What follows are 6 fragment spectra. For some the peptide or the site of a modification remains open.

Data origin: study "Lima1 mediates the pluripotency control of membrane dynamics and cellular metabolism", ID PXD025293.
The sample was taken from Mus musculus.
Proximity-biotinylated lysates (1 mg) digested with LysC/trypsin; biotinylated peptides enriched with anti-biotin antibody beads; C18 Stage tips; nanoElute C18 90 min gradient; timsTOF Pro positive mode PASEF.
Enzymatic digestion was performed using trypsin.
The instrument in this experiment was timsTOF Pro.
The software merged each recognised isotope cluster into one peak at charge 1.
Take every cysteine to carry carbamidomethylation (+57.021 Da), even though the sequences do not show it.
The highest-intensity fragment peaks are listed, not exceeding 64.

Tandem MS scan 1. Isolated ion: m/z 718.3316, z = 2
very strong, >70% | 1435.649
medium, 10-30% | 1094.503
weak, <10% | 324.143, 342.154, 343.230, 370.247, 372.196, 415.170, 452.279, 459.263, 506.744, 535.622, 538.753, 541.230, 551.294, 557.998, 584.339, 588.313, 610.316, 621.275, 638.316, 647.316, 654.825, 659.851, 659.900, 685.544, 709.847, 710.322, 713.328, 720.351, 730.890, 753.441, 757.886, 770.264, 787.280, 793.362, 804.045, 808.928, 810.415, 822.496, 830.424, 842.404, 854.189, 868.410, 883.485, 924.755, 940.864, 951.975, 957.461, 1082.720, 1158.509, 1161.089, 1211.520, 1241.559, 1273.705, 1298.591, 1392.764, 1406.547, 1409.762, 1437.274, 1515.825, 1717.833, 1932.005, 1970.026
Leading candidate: no reliable match

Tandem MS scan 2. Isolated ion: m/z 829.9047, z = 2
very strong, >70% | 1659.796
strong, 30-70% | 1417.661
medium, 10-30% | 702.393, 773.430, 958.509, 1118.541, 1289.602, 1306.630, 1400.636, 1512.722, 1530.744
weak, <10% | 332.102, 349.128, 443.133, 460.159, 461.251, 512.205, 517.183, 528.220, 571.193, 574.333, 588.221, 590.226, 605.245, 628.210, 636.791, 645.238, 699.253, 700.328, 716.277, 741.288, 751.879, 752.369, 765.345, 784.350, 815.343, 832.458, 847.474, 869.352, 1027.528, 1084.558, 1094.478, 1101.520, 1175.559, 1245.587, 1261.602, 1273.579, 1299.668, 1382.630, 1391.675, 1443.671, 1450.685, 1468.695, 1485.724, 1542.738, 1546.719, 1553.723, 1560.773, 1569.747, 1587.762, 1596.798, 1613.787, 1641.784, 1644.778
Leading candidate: unidentified

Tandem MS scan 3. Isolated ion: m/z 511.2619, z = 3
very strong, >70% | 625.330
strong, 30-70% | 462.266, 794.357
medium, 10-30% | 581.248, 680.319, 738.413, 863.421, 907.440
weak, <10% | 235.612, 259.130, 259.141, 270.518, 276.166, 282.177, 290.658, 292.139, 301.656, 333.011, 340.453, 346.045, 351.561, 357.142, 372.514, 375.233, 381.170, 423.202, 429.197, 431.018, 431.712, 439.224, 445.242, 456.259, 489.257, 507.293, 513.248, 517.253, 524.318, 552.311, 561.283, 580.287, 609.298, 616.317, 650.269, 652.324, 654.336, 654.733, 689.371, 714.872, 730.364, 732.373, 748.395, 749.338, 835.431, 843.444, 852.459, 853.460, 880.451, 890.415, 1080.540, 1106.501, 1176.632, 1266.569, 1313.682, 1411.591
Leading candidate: unassigned

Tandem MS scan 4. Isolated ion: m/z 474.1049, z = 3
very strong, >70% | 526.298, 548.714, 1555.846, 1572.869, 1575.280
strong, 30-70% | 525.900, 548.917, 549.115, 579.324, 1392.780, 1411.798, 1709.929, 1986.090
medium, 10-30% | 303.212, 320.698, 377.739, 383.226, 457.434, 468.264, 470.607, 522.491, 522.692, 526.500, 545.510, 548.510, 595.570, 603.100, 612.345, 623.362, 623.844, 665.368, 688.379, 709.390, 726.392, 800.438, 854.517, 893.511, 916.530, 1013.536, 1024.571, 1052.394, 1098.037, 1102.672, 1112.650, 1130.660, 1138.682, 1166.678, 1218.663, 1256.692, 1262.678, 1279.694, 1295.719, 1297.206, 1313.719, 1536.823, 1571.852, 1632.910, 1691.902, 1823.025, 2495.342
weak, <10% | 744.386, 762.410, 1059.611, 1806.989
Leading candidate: unknown

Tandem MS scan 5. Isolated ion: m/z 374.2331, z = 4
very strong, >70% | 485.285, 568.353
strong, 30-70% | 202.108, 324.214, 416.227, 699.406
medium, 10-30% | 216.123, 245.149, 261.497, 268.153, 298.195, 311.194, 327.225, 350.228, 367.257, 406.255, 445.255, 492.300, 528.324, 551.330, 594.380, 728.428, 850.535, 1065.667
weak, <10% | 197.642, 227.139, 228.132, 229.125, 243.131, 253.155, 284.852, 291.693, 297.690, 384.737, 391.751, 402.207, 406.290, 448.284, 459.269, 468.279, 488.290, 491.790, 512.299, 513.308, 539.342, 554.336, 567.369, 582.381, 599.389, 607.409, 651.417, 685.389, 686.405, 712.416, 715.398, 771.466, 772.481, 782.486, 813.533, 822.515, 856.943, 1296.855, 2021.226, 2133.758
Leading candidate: unassigned

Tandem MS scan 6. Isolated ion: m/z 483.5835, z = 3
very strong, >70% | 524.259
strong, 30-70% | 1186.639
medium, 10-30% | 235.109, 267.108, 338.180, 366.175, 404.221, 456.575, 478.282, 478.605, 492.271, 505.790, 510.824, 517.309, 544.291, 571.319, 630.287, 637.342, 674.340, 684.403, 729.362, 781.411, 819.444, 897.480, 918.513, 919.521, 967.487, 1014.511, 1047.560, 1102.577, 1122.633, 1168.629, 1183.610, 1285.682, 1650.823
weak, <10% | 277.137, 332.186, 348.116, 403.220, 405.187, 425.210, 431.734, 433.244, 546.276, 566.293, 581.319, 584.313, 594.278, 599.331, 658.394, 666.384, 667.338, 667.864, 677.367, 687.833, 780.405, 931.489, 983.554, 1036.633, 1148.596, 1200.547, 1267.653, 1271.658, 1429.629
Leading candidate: none found